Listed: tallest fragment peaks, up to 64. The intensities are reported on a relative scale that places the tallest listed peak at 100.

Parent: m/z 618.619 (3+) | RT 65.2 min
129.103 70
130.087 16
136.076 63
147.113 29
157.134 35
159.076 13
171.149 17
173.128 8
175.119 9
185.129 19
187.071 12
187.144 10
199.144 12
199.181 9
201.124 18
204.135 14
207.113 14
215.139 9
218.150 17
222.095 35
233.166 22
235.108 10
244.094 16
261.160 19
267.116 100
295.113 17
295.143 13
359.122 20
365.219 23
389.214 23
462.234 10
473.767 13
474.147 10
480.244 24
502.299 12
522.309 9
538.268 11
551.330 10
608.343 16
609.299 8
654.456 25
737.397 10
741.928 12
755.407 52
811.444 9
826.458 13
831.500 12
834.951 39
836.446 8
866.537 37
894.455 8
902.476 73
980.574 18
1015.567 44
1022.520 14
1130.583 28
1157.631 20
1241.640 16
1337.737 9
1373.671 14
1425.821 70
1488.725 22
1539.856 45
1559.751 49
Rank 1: MYADDQDLFFKDFAK, 99%
Chemical formula: C86H120N18O26S; Explained intensity: 60%; From protein: Cytochrome c peroxidase, mitochondrial (CCP1, Q5AEN1); Protein positions: 322-336; Protein's organism: Candida albicans; Observed mass: 1852.835 Da
Peak annotations: 129.103 is y1-H2O | 130.087 is y1-NH3 | 136.076 is Imm-Y | 147.113 is y1 | 159.076 is int(AD-CO) | 187.071 is int(AD) | 201.124 is y2-NH3 | 207.113 is int(YA-CO) | 218.150 is y2 | 233.166 is int(LF-CO) | 235.108 is int(YA) | 244.094 is int(DQ) | 261.160 is int(LF) | 267.116 is a2 | 295.113 is b2 | 295.143 is int(FF) | 359.122 is int(DDQ) | 365.219 is y3 | 462.234 is y4-H2O | 474.147 is int(DDQD) | 480.244 is y4 | 538.268 is int(FFKD) | 608.343 is y5 | 737.397 is y6-H2O | 755.407 is y6 | 902.476 is y7 | 1015.567 is y8 | 1130.583 is y9 | 1241.640 is y10-NH3 | 1373.671 is y11 | 1488.725 is y12 | 1559.751 is y13

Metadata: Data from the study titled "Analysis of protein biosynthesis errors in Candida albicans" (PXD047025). Species sampled: Candida albicans. Sample conditions: strain: T0; genotype: wild type; material: cells; medium: YPD; time: exponential phase (OD 1.0-1.5). Peptides were produced with trypsin as the protease. The mass spectrometer was Q Exactive.